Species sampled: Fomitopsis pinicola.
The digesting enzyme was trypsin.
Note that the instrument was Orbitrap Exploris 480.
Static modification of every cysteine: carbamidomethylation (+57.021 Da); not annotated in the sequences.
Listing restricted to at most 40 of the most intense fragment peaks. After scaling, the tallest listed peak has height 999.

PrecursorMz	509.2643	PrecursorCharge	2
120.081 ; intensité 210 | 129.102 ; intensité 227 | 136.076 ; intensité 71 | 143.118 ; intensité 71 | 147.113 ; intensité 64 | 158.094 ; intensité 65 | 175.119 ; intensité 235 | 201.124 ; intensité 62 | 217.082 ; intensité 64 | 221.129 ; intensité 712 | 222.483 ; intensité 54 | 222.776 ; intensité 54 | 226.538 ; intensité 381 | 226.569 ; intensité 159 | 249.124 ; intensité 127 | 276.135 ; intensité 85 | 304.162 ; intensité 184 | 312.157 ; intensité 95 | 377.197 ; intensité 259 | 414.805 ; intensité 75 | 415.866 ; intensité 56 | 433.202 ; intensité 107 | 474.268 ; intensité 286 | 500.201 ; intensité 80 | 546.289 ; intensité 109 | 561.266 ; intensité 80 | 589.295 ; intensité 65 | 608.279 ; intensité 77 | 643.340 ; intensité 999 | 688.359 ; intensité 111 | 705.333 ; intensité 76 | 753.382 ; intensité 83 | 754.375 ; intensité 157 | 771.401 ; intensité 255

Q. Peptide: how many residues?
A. The peptide is 9 residues long.

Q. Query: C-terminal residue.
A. Arginine, i.e. R.

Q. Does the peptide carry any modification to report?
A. None to report.

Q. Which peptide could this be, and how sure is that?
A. DTLVDPTTR
Probability: 0.99

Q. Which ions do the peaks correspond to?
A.
y1-NH3	158.094
y1	175.119
b2	217.082
b3-H2O	312.157
y4	474.268
y5	589.295
y6	688.359